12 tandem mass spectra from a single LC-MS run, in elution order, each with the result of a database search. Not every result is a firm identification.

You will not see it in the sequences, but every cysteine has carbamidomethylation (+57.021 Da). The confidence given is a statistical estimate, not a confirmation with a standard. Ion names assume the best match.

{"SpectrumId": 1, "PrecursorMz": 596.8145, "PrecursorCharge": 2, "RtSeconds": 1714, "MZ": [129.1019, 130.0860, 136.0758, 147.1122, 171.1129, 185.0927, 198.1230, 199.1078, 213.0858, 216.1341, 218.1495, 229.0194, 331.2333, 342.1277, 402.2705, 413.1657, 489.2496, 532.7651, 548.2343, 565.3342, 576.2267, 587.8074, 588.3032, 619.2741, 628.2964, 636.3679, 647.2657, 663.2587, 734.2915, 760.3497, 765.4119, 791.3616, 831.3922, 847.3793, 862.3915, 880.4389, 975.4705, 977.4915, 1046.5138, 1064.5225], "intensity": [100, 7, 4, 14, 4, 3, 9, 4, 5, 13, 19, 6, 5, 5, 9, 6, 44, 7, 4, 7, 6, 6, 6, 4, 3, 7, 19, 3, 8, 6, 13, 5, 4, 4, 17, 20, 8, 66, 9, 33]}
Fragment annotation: y(1) +K = 147.1122, y(2) +A = 218.1495, y(3) +I = 331.2333, y(4) +A = 402.2705, y(5) +Y = 565.3342, y(6) +A = 636.3679, y(7) +E = 765.4119, y(8) +D = 880.4389, y(9) +P = 977.4915, y(9)(2+) = 489.2496, y(10) +S = 1064.5225, y(10)(2+) = 532.7651, b(2) +KS = 216.1341, b(6) = 628.2964, b(7) +Y = 791.3616, b(8) +A = 862.3915, b(9) +I = 975.4705, b(10) +A = 1046.5138, y(1)-H2O = 129.1019, y(1)-NH3 = 130.0860, b(2)-H2O = 198.1230, b(2)-NH3 = 199.1078, precursor-H2O(2+) = 587.8074, precursor-NH3(2+) = 588.3032, SP internal = 185.0927, PD internal = 213.0858, PDE internal = 342.1277, PDEA internal = 413.1657, PDEAY internal = 576.2267, PDEAYA internal = 647.2657, imm(Y) = 136.0758
Peptide call: KSPDEAYAIAK
Estimated probability: 0.99

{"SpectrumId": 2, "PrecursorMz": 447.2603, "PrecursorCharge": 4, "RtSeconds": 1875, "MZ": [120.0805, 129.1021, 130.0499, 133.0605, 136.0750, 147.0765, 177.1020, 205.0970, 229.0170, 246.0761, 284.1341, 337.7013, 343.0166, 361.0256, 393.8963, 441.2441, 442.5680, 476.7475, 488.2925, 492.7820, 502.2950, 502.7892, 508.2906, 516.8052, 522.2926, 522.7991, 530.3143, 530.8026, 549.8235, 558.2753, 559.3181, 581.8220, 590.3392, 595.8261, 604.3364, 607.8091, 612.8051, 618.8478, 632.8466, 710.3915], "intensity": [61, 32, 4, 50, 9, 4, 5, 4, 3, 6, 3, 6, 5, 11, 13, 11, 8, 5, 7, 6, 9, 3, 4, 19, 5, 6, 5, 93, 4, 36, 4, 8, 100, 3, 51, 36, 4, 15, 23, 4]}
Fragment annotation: y(1) +Q = 147.0765, y(4) +NIK = 502.2950, y(8)(2+) = 492.7820, b(10)(2+) = 530.3143, y(1)-NH3 = 130.0499, y(6)-NH3 = 710.3915
Peptide call: KLTSTSAITRQPNIKQ
Estimated probability: 0.90

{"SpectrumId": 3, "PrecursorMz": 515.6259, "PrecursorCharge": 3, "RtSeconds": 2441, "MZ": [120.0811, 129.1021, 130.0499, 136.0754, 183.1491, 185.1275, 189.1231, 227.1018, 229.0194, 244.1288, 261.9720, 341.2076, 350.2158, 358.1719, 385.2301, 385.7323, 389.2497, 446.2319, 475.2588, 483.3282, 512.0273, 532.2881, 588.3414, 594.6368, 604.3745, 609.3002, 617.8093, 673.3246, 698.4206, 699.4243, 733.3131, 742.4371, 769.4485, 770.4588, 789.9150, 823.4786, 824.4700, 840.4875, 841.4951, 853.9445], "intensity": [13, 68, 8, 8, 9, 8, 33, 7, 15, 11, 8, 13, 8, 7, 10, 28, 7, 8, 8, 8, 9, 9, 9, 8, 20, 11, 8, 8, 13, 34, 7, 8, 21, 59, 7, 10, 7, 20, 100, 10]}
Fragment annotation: y(4) = 475.2588, y(5) +I = 588.3414, y(1)-NH3 = 130.0499
Peptide call: KISEIEKEIARTQ
Estimated probability: 0.60

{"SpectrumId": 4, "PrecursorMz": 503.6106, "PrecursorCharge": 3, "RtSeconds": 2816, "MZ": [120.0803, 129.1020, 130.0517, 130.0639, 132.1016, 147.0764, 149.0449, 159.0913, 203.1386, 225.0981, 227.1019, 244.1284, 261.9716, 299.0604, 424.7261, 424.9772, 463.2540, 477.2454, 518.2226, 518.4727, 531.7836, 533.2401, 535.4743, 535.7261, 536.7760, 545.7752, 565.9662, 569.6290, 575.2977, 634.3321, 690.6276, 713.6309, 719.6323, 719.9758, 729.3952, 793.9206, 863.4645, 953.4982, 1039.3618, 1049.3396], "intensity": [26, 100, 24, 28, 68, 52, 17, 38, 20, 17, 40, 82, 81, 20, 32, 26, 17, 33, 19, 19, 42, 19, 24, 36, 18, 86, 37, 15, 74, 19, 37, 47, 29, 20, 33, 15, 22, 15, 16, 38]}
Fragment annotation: y(1) +L = 132.1016, y(2) +A = 203.1386, y(10)(2+) = 634.3321, b(7) = 863.4645, imm(W) = 159.0913
Peptide call: KLHELNQKWEAL
Estimated probability: 0.90

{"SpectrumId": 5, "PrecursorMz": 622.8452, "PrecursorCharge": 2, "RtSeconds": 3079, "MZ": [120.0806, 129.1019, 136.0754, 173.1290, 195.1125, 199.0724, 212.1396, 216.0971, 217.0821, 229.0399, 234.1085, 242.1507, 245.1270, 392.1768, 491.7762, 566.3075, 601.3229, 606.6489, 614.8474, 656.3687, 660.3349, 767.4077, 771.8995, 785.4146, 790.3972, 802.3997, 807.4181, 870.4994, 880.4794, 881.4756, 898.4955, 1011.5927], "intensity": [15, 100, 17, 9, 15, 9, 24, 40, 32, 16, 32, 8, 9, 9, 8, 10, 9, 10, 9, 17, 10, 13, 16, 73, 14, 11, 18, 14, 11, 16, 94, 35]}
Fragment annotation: y(2) +QS = 234.1085, b(6) = 656.3687, b(7) +E = 785.4146, b(8) +L = 898.4955, b(9) +I = 1011.5927, y(2)-H2O = 216.0971, y(2)-NH3 = 217.0821, b(7)-H2O = 767.4077, b(8)-H2O = 880.4794, b(8)-NH3 = 881.4756, a(8) = 870.4994, IQ internal = 242.1507
Peptide call: KAQQSLELIQS
Estimated probability: 0.90

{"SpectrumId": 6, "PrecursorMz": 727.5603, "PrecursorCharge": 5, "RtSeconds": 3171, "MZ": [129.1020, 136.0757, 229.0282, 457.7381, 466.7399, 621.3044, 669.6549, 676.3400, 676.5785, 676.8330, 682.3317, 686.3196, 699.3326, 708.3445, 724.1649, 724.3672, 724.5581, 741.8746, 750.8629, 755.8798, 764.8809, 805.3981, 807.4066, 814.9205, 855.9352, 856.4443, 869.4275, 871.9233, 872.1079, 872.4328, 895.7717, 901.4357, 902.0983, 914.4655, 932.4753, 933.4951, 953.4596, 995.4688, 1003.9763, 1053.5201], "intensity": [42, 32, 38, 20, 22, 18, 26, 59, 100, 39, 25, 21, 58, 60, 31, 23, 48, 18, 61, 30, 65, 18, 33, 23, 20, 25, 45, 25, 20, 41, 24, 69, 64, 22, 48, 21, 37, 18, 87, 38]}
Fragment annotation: y(12)(2+) = 682.3317, y(13)(2+) +H = 750.8629, y(14)(2+) +L = 807.4066, y(15)(2+) +E = 871.9233, y(16)(2+) +Y = 953.4596, y(17)(2+) +T = 1003.9763, y(17)(3+) = 669.6549, y(18)(2+) +V = 1053.5201, y(24)(3+) = 901.4357, b(11) = 932.4753, b(11)(2+) = 466.7399, b(14)(2+) +PPD = 621.3044, b(16)(2+) +SS = 708.3445, b(17)(2+) +L = 764.8809, y(17)-NH3(2+) = 995.4688, b(11)-H2O = 914.4655, b(11)-H2O(2+) = 457.7381, b(16)-H2O(2+) = 699.3326, b(17)-H2O(2+) = 755.8798, b(18)-H2O(2+) = 805.3981, b(19)-H2O(2+) = 855.9352, precursor-NH3(5+) = 724.1649, imm(Y) = 136.0757, precursor-NH3(5+) 13C = 724.3672, b(19)-H2O(2+) 13C = 856.4443, y(15)(2+) 13C = 872.4328
Peptide call: KGGSGGKTTGTPPDSSLVTYELHSRPEQDKFSQAA
Estimated probability: 0.90

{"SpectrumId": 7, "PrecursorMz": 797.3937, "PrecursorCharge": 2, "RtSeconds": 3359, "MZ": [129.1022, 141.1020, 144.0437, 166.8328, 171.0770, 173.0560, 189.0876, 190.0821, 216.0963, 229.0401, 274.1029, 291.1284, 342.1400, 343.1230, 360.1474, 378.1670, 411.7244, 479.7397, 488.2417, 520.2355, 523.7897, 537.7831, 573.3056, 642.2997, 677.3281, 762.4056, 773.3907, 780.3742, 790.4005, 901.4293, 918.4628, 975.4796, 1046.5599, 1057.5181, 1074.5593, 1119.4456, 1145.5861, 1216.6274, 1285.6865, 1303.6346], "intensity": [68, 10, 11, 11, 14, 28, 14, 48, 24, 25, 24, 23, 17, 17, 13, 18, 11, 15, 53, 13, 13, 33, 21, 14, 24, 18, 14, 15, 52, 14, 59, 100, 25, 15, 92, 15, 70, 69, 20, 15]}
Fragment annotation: y(2) +NG = 190.0821, y(3) +T = 291.1284, y(4) +S = 378.1670, y(6) +AA = 520.2355, b(6) = 677.3281, b(7) +L = 790.4005, b(8) +Q = 918.4628, b(9) +G = 975.4796, b(9)(2+) = 488.2417, b(10) +V = 1074.5593, b(10)(2+) = 537.7831, b(11) +A = 1145.5861, b(11)(2+) = 573.3056, b(12) +A = 1216.6274, y(2)-NH3 = 173.0560, y(3)-NH3 = 274.1029, y(4)-H2O = 360.1474, b(7)-NH3 = 773.3907, b(8)-NH3 = 901.4293, b(9)-NH3(2+) = 479.7397, b(10)-NH3 = 1057.5181, a(10) = 1046.5599, ST-H2O internal = 171.0770, ST internal = 189.0876, TN internal = 216.0963
Peptide call: KGEFTNLQGVAASTNG
Estimated probability: 0.99

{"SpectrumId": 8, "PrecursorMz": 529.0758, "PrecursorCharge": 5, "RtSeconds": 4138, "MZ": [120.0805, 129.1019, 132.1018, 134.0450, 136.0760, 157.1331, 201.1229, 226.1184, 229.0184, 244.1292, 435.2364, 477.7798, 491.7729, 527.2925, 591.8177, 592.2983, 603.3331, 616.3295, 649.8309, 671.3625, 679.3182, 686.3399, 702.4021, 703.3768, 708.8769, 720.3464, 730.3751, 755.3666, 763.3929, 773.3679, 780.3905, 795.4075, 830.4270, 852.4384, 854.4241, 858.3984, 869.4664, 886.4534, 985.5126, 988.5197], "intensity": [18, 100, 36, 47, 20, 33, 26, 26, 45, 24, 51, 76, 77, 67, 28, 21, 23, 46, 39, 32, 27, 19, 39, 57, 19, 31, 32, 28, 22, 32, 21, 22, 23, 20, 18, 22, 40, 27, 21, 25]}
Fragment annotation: y(1) +L = 132.1018, y(5) = 616.3295, y(6) +S = 703.3768, y(9) +GEV = 988.5197, y(13)(2+) = 730.3751, y(15)(2+) +AE = 830.4270, b(8) = 869.4664, b(8)(2+) = 435.2364, b(9)(2+) +L = 491.7729, b(10)(2+) +A = 527.2925, b(11)(2+) +E = 591.8177, b(14)(2+) +DID = 763.3929, y(6)-NH3 = 686.3399, b(7)-NH3 = 795.4075, b(8)-NH3 = 852.4384, imm(F) = 120.0805
Peptide call: KARPFPDGLAEDIDKGEVSARQEL
Estimated probability: 0.90
Further peaks fit a co-eluting peptide: KDIEEASLVKVELD (3+), giving y(1) = 134.0450, b(2) = 244.1292, y(5) = 603.3331, y(6) = 702.4021, b(7) = 773.3679, b(8) = 886.4534

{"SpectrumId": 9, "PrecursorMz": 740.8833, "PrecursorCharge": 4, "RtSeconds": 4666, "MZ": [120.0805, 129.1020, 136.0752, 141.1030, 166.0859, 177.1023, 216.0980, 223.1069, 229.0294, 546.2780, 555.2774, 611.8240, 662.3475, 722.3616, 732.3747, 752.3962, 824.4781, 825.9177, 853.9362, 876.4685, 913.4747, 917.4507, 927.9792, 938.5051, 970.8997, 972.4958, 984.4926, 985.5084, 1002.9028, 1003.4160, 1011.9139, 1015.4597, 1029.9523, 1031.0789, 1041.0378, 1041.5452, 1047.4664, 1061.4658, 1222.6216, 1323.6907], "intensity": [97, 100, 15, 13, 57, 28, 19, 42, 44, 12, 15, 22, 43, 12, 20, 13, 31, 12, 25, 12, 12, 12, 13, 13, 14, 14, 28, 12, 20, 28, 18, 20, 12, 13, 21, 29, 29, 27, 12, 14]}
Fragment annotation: y(1) +F = 166.0859, y(2) +G = 223.1069, b(9) = 972.4958, b(10)(2+) +H = 555.2774, b(11)(2+) +I = 611.8240, b(12) +T = 1323.6907, b(12)(2+) = 662.3475, b(16)(2+) = 853.9362, b(18)(2+) +FN = 984.4926, b(19)(2+) +I = 1041.0378, b(25)(3+) = 913.4747, b(2)-H2O(2+) = 120.0805, b(10)-H2O(2+) = 546.2780, b(14)-H2O(2+) = 752.3962, QS internal = 216.0980, b(19)(2+) 13C = 1041.5452
Peptide call: KQLASEDISHITPTQGFNIKSVQSQGF
Estimated probability: 0.90

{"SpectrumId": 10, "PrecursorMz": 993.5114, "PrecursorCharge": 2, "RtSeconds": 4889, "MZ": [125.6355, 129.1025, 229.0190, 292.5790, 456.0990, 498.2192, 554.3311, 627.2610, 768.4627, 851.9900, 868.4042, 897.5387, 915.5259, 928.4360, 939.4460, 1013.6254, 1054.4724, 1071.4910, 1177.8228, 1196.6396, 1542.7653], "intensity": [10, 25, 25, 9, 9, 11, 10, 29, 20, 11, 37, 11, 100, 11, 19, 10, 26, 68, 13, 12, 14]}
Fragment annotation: y(10) = 1071.4910, b(6) = 554.3311, b(8) +TL = 768.4627, b(9) +F = 915.5259, y(10)-NH3 = 1054.4724, PPSSE internal = 498.2192, PPSSEE internal = 627.2610
Peptide call: KAAPSVTLFPPSSEELQAN
Estimated probability: 0.60

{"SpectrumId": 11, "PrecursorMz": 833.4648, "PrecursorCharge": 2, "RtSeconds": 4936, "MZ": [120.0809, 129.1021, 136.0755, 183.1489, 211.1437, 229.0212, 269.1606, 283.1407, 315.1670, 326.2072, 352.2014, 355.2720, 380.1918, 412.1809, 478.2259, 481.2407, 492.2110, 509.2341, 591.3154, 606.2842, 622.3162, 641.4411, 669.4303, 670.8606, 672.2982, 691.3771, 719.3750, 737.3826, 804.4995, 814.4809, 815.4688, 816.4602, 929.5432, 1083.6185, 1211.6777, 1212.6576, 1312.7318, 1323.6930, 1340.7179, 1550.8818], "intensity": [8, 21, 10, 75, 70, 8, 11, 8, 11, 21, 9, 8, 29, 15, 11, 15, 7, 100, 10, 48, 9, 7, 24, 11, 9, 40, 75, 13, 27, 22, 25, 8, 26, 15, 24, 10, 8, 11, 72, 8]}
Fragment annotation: y(3) +PIP = 326.2072, y(7) = 737.3826, b(3) +KLI = 355.2720, b(6) +NSL = 669.4303, b(8) +YP = 929.5432, b(10) +PG = 1083.6185, b(11) +Q = 1211.6777, b(12) +E = 1340.7179, b(12)(2+) = 670.8606, y(2)-H2O = 211.1437, y(6)-H2O = 622.3162, y(7)-H2O = 719.3750, b(7)-H2O = 814.4809, b(7)-NH3 = 815.4688, b(12)-NH3 = 1323.6930, a(12) = 1312.7318, PGQ internal = 283.1407, INS internal = 315.1670, PPGQ internal = 380.1918, PGQE internal = 412.1809, NSLY internal = 478.2259, PPGQE internal = 509.2341, PPGQEP internal = 606.2842, imm(Y) = 136.0755
Peptide call: KLINSLYPPGQEPIP
Estimated probability: 0.99

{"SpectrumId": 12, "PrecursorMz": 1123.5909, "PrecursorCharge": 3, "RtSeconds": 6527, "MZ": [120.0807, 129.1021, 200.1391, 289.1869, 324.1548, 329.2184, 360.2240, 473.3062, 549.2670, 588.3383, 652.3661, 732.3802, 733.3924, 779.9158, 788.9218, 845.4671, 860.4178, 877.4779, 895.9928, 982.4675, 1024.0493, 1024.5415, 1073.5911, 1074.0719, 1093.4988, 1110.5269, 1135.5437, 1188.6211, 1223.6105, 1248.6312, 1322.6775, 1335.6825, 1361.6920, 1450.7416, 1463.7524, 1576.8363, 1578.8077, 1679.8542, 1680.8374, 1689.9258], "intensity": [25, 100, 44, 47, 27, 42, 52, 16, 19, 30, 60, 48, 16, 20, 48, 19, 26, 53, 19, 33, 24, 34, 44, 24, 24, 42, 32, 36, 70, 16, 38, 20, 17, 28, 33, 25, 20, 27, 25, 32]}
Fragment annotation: y(3) +KAA = 289.1869, y(4) +A = 360.2240, y(5) +I = 473.3062, y(6) +D = 588.3383, y(9) +CAY = 982.4675, y(10) +Q = 1110.5269, y(11) +I = 1223.6105, y(12) +V = 1322.6775, y(13) +Q = 1450.7416, y(14) +Q = 1578.8077, y(15) +T = 1679.8542, b(3) +KTV = 329.2184, b(6) +PPE = 652.3661, b(9) +PGA = 877.4779, b(11) +PV = 1073.5911, b(12) +D = 1188.6211, b(13) +F = 1335.6825, b(14) +Q = 1463.7524, b(14)(2+) = 732.3802, b(15) +L = 1576.8363, b(15)(2+) = 788.9218, b(16) +L = 1689.9258, b(16)(2+) = 845.4671, b(17)(2+) +T = 895.9928, b(19)(2+) +QQ = 1024.0493, y(7)-H2O = 733.3924, y(10)-NH3 = 1093.4988, b(15)-H2O(2+) = 779.9158, AK internal = 200.1391, PPE internal = 324.1548, PPEPGA internal = 549.2670, imm(F) = 120.0807
Peptide call: KTVPPEPGAPVDFQLLTQQVIQCAYDIAKAA
Estimated probability: 0.99

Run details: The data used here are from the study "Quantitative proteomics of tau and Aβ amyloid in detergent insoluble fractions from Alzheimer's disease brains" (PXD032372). Sample: Homo sapiens. The sample: material: frontal cortex; clinical group: Alzheimer's disease. Proteolysis: Lys-N. The spectra come from Orbitrap Eclipse, and fragmentation was by HCD.